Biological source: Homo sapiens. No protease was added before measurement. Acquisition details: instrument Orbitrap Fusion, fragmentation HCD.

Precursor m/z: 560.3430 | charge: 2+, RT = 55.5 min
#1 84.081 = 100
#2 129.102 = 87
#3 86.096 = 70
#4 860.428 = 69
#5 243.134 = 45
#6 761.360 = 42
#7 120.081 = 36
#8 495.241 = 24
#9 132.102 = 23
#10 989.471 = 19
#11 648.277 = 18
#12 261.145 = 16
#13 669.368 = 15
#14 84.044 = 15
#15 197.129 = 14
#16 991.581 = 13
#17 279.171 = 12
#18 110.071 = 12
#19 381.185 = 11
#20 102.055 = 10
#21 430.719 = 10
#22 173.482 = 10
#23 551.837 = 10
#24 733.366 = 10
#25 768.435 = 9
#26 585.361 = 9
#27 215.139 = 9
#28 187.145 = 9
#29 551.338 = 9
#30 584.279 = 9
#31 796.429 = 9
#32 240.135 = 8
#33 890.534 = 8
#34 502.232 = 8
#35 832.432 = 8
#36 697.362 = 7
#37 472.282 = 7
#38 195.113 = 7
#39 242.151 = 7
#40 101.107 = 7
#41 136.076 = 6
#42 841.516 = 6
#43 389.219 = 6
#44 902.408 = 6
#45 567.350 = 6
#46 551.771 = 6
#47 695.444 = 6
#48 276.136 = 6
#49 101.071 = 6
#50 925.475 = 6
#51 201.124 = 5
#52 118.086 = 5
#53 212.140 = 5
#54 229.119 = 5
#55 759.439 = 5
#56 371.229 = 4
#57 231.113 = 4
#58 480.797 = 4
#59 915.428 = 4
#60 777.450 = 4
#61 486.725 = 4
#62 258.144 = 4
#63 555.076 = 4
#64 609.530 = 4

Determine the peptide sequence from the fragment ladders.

The precursor m/z of 560.3430 at charge 2+ translates to a neutral mass of 1118.671 Da.

y series read C-terminus first; origin at water plus a proton (19.018):
y1 132.102: +113.084 = L/I
y2 279.171: +147.069 = F
y ion 777.450: +498.279 = a gap, not read here
y ion 890.534: +113.084 = L/I
y ion 991.581: +101.047 = T
Mass difference, last y ion to MH+: 128.10 = K

b-ion series, N-terminus onward, starting at 1.007 (a proton):
b ion 472.282: +471.275 = a gap, not read here
b ion 841.516: +369.234 = a gap, not read here
Gap between the last b ion and the whole peptide (MH+, less water): 260.15 = possibly F + L/I (order not shown)

Between the cleavages of b 472.282 and y 777.450, by the precursor mass: 129.05 = E

That gives KTLE{369.234}FL; these steps do not settle the rest. Leu and Ile weigh the same, so both are written L.

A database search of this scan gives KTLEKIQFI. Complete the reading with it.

369.234 Da is KIQ, whose residues add up to 369.238.
The peptide's calculated mass is 1118.670 Da.

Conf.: good, 90%
Runners-up: KTEILKQFL [speculative, 5%]
Explained peaks for the leading candidate: 84.081 is immonium K-NH3, 86.096 is immonium L/I, 120.081 is immonium F, 132.102 is y1, 84.044 is immonium E-H2O, 991.581 is y8, 279.171 is y2, 102.055 is immonium E, 551.837 is parent-H2O 2+ iso1, 551.338 is parent-H2O 2+, 890.534 is y7, 472.282 is b4, 101.107 is a1, 841.516 is b7, 389.219 is y3-H2O, 695.444 is b6-H2O, 101.071 is immonium Q, 212.140 is b2-H2O, 759.439 is y6-H2O, 371.229 is LEK internal, 777.450 is y6
Further peaks fit a co-eluting peptide: RTM(+15.99)ENLVEL, charge 2, m/z 560.79; its peaks: 261.145 is y2, 648.277 is b5, 761.360 is b6, 860.428 is b7, 989.471 is b8